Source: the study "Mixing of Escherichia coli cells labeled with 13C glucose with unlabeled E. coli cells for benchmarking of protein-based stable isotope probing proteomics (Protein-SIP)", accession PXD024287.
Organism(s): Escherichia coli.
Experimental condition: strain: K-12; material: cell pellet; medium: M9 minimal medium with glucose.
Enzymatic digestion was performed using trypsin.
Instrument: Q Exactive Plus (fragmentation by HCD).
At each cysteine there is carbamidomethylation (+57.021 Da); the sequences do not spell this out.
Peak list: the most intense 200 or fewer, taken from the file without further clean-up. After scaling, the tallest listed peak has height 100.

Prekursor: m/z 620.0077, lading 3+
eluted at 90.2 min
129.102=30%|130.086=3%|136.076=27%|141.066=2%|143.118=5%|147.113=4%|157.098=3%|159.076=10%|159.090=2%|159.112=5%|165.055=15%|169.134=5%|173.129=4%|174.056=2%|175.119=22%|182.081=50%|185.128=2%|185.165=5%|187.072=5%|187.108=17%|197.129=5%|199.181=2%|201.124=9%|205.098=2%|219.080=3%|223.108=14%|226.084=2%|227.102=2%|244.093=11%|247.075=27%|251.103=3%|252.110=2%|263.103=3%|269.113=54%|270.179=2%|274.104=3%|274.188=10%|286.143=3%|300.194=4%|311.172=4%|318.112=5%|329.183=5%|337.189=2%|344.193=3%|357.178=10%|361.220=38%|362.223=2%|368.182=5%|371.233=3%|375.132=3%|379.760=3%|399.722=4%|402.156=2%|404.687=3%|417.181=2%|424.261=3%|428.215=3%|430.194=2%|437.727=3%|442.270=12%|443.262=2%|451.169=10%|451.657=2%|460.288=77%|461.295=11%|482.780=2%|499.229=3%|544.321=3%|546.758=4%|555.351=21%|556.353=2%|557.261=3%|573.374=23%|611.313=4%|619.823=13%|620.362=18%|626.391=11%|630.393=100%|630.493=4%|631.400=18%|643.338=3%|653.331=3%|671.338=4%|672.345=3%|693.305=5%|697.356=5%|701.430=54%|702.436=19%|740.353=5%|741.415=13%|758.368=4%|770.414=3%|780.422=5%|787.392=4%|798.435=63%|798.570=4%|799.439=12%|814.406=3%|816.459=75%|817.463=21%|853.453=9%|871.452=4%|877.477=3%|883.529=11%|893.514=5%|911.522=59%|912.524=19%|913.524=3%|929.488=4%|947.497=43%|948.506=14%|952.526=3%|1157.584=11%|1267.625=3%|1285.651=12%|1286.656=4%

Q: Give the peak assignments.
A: 159.076 int(AD-CO) | 159.112 int(VS-CO) | 175.119 y1 | 185.128 int(AL) | 187.072 int(AD) | 187.108 int(VS) | 219.080 int(MD-CO) | 244.093 int(ADG) | 247.075 int(MD) | 274.188 y2 | 300.194 int(LVS) | 318.112 int(MDA) | 344.193 y3-NH3 | 357.178 int(LADG) | 361.220 y3 | 362.223 y3 M+1 | 371.233 b3 | 375.132 int(MDAG) | 399.722 b8 2+ | 417.181 int(DGIM) | 424.261 b4-H2O | 442.270 b4 | 443.262 y4-NH3 | 460.288 y4 | 461.295 y4 M+1 | 555.351 b5 | 556.353 b5 M+1 | 573.374 y5 | 626.391 b6 | 630.393 y6 | 631.400 y6 M+1 | 701.430 y7 | 702.436 y7 M+1 | 741.415 b7 | 780.422 b8-H2O | 798.435 b8 | 799.439 b8 M+1 | 816.459 y8 | 817.463 y8 M+1 | 883.529 a9 | 893.514 b9-H2O | 911.522 b9 | 912.524 b9 M+1 | 913.524 b9 M+2 | 929.488 y9-H2O | 947.497 y9 | 948.506 y9 M+1 | 1157.584 b11 | 1267.625 b13-H2O | 1285.651 b13 | 1286.656 b13 M+1

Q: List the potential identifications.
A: KIEALADGIMDAGLVSVR
How sure: high

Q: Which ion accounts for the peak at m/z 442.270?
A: The m/z 442.270 peak is b4, meaning the first 4 residues (KIEA), charge 1+.